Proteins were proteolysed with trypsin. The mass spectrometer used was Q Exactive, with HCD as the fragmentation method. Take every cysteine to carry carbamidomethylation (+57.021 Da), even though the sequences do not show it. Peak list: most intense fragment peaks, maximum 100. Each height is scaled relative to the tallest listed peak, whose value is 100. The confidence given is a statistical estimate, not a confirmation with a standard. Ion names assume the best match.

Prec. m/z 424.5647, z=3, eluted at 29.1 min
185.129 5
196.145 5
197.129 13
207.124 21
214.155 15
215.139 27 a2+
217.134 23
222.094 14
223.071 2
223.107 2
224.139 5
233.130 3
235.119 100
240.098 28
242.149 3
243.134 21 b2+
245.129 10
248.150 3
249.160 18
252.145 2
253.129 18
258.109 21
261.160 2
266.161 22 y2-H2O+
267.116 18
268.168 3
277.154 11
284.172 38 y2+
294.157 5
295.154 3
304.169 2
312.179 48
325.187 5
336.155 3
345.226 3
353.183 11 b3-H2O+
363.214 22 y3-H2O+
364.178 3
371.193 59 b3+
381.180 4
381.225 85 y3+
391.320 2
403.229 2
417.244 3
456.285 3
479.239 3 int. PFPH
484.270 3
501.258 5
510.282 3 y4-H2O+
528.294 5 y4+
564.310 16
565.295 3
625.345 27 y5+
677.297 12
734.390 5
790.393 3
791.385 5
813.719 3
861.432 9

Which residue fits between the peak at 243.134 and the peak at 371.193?
Gap of 128.059 observed, consistent with residue mass 128.059 for glutamine (Q).

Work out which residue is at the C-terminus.
The residue is lysine (K).

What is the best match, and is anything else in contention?
IEQLYPFPHK
Posterior probability: 0.99
Next best: none in contention

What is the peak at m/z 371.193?
m/z 371.193 = b3+; the first 3 residues (IEQ), charge 1+.

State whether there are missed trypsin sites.
None.